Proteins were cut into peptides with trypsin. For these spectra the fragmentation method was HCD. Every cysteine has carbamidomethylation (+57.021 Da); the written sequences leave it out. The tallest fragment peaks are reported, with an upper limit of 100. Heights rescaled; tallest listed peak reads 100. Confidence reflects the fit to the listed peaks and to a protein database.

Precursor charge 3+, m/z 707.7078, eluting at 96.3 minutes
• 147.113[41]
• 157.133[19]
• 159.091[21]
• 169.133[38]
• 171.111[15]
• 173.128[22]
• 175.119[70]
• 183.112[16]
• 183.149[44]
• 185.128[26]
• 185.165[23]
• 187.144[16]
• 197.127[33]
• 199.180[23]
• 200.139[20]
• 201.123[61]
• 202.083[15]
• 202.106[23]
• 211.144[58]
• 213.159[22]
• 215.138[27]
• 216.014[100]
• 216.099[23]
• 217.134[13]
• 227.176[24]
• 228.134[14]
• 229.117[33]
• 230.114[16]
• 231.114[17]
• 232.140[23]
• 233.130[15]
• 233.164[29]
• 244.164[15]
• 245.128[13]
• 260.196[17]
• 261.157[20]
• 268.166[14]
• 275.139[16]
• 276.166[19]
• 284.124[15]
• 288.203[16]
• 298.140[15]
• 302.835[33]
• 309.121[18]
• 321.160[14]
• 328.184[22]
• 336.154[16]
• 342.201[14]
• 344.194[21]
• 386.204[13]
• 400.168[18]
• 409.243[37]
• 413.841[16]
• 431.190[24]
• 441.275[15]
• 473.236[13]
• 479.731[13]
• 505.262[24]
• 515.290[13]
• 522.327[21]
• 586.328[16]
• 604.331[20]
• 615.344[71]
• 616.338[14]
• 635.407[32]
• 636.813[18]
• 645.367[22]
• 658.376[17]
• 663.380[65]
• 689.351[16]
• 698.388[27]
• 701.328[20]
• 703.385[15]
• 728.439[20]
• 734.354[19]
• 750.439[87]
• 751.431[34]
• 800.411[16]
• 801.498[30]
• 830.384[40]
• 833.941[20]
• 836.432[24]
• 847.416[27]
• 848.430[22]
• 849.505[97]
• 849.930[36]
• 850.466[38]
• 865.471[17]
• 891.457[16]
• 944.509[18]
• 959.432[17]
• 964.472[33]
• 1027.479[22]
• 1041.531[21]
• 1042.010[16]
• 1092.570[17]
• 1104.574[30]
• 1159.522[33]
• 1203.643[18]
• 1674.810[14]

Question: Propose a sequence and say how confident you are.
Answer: IPVFEDEQSNIVDILYVK (prob. 0.99)

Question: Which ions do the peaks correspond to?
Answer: 147.113 is y1, 183.149 is a2, 211.144 is b2, 328.184 is IVD internal, 342.201 is DIL internal, 344.194 is PVF internal, 409.243 is y3, 473.236 is PVFE internal, 505.262 is DILY internal, 522.327 is y4, 586.328 is b5, 635.407 is y5, 750.439 is y6, 830.384 is b7, 849.505 is y7, 1027.479 is b9-H2O, 1159.522 is b10

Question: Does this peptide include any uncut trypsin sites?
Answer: Missed sites: 0.

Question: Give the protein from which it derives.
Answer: Metal transporter CNNM4 (Cnnm4, Q69ZF7), residues 405 to 422.

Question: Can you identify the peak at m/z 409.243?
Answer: Peak at m/z 409.243, assigned y3: the last 3 residues (YVK), charge 1+.

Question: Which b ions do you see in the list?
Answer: b2, b5, b7 and b10.